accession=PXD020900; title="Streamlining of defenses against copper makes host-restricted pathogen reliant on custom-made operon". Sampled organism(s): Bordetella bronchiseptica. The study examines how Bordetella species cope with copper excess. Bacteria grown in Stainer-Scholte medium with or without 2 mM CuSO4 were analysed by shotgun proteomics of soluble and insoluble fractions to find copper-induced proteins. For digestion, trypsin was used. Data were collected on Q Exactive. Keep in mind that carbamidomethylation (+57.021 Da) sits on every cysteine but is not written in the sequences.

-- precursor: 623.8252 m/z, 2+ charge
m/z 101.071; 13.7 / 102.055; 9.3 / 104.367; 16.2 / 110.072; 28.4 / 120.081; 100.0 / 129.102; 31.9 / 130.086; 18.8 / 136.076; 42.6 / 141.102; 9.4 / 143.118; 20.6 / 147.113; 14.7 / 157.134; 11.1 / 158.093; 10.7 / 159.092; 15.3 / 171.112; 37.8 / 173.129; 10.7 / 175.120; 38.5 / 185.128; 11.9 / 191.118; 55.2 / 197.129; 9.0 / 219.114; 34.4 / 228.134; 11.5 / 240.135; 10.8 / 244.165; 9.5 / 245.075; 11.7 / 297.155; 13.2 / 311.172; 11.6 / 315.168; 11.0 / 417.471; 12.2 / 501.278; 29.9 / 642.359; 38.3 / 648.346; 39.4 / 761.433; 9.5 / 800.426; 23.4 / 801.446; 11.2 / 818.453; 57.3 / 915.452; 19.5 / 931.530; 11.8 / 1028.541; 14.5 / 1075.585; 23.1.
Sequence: AFLDGTPELAGR, probability 90%
Formula: C55H87N15O18 | Calculated monoisotopic mass: 1245.6354 Da | Source protein: Universal stress family protein (L490_4361, A0ABR4RLR1) | Taxon: Bordetella bronchiseptica | Observed mass: 1245.636 Da
Peak labels: {"Imm-E": 102.06, "Imm-F": 120.08, "y1-NH3": 158.09, "y1": 175.12, "a2": 191.12, "b2": 219.11, "y6": 642.36, "y8": 800.43, "y9": 915.45, "y10": 1028.54}